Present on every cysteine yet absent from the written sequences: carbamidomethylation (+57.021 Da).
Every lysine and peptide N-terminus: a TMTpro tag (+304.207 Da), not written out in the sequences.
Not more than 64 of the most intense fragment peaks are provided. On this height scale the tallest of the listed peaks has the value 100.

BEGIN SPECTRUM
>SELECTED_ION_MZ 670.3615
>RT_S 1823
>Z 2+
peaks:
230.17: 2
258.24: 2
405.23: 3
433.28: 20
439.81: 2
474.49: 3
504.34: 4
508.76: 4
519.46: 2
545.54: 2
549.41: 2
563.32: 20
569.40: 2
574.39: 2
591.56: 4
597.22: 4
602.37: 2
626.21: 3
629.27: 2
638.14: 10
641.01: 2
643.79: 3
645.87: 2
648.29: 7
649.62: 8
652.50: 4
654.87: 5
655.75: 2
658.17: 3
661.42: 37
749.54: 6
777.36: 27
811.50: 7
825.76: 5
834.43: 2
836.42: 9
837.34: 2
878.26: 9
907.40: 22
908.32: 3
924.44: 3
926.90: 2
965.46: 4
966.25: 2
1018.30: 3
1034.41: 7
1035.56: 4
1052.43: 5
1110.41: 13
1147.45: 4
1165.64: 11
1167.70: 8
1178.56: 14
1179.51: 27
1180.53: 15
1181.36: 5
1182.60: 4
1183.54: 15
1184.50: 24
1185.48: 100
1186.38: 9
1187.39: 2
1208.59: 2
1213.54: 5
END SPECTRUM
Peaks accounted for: a1 at 405.23, b1 at 433.28, b2 at 504.34, y5 or a3 at 563.32, b3-17 at 574.39, b4 at 648.29, p-18^2 at 661.42, b5 at 777.36, y8 at 836.42, y8 M+1 at 837.34, y9 at 907.40, y9 M+1 at 908.32, b7 at 965.46, b8-18 at 1034.41, b8 at 1052.43, b9 at 1165.64
Call: QASGETSSLR (prob. 0.99)
Elemental formula: C48[13C]7H95N15[15N]2O21
Theoretical neutral mass: 1338.7064 Da
Precursor error: +1.5 ppm
Intensity explained: 34%
Bond coverage: 7 of 9
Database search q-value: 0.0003
Taxon: Mus musculus
Observed mass: 1338.708 Da
Order not fixed by the main ion series: S3-G4, T6-S7

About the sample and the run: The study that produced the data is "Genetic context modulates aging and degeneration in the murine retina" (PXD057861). Organism of origin: Mus musculus. Conditions of this sample: material: retina; mixed conditions: nine mouse strains at 4, 12 and 18 months, both sexes, plus pooled carrier channel. Peptides were produced with trypsin as the protease. MS/MS on Orbitrap Eclipse, fragmentation by CID. Fragments were measured at unit resolution, so match them within 0.5 m/z.